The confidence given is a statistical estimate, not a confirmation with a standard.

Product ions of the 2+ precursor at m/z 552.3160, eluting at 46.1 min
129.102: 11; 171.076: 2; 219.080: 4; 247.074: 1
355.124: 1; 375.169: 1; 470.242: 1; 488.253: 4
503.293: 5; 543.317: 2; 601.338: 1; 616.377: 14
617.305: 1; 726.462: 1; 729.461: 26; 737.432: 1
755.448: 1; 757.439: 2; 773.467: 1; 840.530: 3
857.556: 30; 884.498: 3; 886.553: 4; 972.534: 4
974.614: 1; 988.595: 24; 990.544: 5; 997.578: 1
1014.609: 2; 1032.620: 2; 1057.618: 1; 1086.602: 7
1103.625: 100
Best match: DMKLLRQSL - high, 99%
Mods: none; Calculated mass: 1102.6169 Da; Precursor error: +0.5 ppm; Share of listed intensity explained: 82%; Backbone bonds with an ion: 7 of 8; Precursor neutral mass: 1102.617 Da; Order not shown by the fragments: Q7-S8
Ions assigned: 503.293 y4; 616.377 y5; 729.461 y6; 857.556 y7; 988.595 y8; 247.074 b2; 375.169 b3; 488.253 b4; 601.338 b5; 757.439 b6; 972.534 b8; 840.530 y7-NH3; 470.242 b4-H2O; 219.080 a2; 1103.625 prec
Likely co-fragmented peptide: ELRVKFLQA [z=2] - 773.467 b6; 886.553 b7; 974.614 y8; 1014.609 b8

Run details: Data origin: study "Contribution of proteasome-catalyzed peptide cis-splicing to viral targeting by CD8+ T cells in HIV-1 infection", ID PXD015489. This one is from Homo sapiens. Cells lysed, HLA-I complexes immunoprecipitated with W6/32, peptides acid-eluted, RP-HPLC fractionated (odd/even pools without beta2-microglobulin), label-free LC-MS/MS on Orbitrap Fusion Lumos with de novo sequencing. Sample details: strain: C8166; material: T cell line cells; treatment: uninfected; extract: HLA class I-bound peptides (W6/32 immunoprecipitation). No digest: the peptides were measured without adding a protease. The spectra were recorded on Orbitrap Fusion Lumos.